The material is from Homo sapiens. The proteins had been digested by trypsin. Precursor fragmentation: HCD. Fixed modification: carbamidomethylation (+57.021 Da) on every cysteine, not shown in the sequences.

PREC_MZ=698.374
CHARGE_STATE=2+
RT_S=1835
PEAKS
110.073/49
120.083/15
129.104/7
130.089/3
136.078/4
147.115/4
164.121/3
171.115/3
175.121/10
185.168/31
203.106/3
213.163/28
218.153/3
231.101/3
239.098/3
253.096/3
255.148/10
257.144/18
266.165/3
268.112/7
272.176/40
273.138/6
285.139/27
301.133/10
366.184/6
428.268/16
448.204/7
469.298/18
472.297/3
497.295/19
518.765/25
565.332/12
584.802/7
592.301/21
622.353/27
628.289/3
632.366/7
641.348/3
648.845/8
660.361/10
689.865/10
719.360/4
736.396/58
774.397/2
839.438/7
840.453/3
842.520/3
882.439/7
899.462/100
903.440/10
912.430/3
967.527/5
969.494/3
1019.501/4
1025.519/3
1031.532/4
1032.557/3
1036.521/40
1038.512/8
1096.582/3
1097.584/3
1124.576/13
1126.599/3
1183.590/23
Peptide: VLFHYNGHGVPR (prob. 99%)
Modifications: none | Protein's organism: Homo sapiens | Neutral mass: 1394.733 Da | Order taken from the database: none
Peak identities: y8 at 899.462 | y7 at 736.396 | imm(H) at 110.073 | y2 at 272.176 | y9 at 1036.521 | a2 at 185.168 | b2 at 213.163 | int. FH at 285.139 | y6 at 622.353 | y9(2+) at 518.765 | y10 at 1183.590 | y10(2+) at 592.301 | b4 at 497.295 | int. FH-CO at 257.144 | a4 at 469.298 | y4 at 428.268 | imm(F) at 120.083 | b10 at 1124.576 | y5 at 565.332 | p-NH3(2+) at 689.865 | y2-NH3 at 255.148 | int. HY at 301.133 | y1 at 175.121 | b5 at 660.361 | y11(2+) at 648.845 | y8-NH3 at 882.439 | int. FHY at 448.204 | a5 at 632.366 | int. HY-CO at 273.138 | imm(Y) at 136.078 | y9-NH3 at 1019.501 | b9 at 1025.519 | a10 isotope at 1097.584 | a10 at 1096.582 | b6 at 774.397